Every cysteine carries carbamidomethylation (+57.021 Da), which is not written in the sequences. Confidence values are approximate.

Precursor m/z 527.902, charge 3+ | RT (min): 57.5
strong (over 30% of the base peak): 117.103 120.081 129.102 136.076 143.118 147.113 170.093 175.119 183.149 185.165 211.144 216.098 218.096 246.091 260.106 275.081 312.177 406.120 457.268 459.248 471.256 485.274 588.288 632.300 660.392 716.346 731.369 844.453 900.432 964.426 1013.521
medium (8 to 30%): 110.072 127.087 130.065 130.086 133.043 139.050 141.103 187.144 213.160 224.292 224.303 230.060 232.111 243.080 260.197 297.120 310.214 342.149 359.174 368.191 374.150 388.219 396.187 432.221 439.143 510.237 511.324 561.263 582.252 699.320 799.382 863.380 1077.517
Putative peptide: VCNMLTM(ox)QEFHR - 99%
Modifications: oxidation on M7
Calculated mass: 1580.6898 Da
Share of listed intensity explained: 34%
Bond coverage: 10 of 11
Neutral mass: 1580.684 Da
Ions assigned: 175.119 (y1) | 900.432 (y7-CH4SO) | 1013.521 (y8-CH4SO) | 716.346 (y5) | 120.081 (Imm-F) | 459.248 (y3) | 964.426 (y7) | 260.106 (b2) | 312.177 (y2) | 406.120 (CNM internal) | 588.288 (y4) | 863.380 (y6) | 799.382 (y6-CH4SO) | 374.150 (b3) | 699.320 (y5-NH3) | 133.043 (Imm-C(cam)) | 1077.517 (y8) | 110.072 (Imm-H) | 359.174 (NML internal) | 232.111 (a2)
Probable co-eluting peptide: LPLVAEAADR (2+), giving 211.144 (b2) | 432.221 (y4) | 561.263 (y5) | 632.300 (y6) | 731.369 (y7) | 844.453 (y8)

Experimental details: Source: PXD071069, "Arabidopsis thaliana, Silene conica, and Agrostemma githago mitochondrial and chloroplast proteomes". Conditions of this sample: organism: Arabidopsis thaliana; strain: Col-0; material: purified chloroplasts from rosette leaves; time: about 9 weeks after sowing; medium: potting mix, short day (10 h light); extract: PreOmics iST lysis, S-trap tryptic digest. Protease: trypsin. Instrument: Q Exactive HF; fragmentation: HCD.